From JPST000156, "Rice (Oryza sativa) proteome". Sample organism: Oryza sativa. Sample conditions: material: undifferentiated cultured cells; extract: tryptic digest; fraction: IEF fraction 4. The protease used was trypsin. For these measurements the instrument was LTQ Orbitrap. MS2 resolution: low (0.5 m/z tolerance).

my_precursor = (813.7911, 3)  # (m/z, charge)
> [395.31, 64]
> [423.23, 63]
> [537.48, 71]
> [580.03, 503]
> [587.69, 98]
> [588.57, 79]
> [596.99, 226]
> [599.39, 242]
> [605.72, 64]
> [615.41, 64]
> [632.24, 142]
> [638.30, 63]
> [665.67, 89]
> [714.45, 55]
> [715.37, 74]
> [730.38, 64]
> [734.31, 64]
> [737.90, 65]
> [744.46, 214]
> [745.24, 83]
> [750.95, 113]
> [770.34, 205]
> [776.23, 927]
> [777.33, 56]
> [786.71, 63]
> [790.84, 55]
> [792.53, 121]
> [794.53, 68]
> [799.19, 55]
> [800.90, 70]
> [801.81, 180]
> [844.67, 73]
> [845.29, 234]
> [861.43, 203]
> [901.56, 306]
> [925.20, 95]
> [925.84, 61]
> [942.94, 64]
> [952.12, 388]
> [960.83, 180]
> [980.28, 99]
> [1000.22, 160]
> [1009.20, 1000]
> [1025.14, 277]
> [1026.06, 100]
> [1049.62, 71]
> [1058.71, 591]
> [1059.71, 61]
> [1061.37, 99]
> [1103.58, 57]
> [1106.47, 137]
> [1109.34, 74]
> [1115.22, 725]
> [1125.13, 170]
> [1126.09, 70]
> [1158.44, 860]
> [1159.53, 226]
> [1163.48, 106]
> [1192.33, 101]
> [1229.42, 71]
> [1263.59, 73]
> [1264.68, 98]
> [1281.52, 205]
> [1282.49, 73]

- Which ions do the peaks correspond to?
  * 423.23 = b4
* 580.03 = y10++
* 596.99 = b11-H2O++
* 599.39 = y5
* 605.72 = b11++
* 615.41 = y11++
* 632.24 = b12-H2O++
* 638.30 = b6
* 665.67 = y12++
* 714.45 = y6
* 730.38 = y13++
* 734.31 = b7-NH3
* 776.23 = y21+++
* 794.53 = y14++
* 845.29 = y15++
* 861.43 = y7
* 901.56 = y16++
* 942.94 = y17-H2O++
* 952.12 = y17++
* 1009.20 = y18++
* 1058.71 = y19++
* 1061.37 = y9
* 1109.34 = b10
* 1115.22 = y20++
* 1158.44 = y10
* 1159.53 = y10 isotope
* 1163.48 = y21++
* 1229.42 = y11
* 1263.59 = b12-H2O
* 1281.52 = b12
* 1282.49 = b12 isotope

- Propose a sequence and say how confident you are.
  LPLVNTLTQETAPSIFDNPIKK (prob. 99%)

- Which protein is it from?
  Protein disulfide isomerase-like 1-4 (PDIL1-4, Q67IX6), residues 285 to 306.

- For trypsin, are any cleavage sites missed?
  Yes, 1; the enzyme did not cut after K21.

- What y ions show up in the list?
  y5, y6, y7, y9, y10, y11, y12, y13, y14, y15, y16, y17, y18, y19, y20 and y21.